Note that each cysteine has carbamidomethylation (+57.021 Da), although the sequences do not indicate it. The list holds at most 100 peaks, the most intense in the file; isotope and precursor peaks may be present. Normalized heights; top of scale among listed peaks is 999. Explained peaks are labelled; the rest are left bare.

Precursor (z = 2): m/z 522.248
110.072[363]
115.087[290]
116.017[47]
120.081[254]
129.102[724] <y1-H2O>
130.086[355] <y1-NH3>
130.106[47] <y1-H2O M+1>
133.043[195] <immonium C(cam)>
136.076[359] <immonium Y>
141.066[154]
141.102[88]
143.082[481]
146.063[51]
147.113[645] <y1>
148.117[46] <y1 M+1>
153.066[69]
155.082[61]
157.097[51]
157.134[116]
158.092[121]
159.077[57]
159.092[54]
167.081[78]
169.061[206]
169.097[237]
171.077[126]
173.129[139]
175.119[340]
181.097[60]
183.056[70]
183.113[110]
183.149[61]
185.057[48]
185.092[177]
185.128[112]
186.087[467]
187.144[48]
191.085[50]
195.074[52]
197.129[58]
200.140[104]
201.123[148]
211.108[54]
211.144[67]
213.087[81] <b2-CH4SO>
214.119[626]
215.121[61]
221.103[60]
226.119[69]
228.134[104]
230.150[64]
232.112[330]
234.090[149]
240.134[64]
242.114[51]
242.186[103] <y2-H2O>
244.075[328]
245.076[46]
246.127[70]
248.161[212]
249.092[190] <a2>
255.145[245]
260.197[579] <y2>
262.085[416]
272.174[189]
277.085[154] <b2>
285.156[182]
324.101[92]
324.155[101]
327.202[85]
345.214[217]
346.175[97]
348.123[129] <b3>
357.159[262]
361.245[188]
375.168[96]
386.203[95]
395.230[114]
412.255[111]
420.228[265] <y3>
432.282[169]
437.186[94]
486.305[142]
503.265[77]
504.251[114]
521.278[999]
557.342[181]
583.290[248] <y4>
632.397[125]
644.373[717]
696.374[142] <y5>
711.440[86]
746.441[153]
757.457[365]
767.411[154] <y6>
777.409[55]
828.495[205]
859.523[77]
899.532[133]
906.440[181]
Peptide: M(+15.99)EALYCLK
P(correct): 99%
PTMs: oxidation on M1
Molecular formula: C45H74N10O14S2
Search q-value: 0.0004
Order not shown by the fragments: M1-E2

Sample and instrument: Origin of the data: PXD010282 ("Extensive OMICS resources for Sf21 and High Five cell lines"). The study's record names Spodoptera frugiperda and Trichoplusia ni. Recorded for this sample: strain: Sf21; material: cells; extract: tryptic peptides, high pH reversed-phase prefractionated; method: MaxQuant Andromeda peak list, HCD FTMS. The peptides result from digestion with trypsin. Where isotope peaks gave a fragment's charge, it was converted to its singly charged m/z.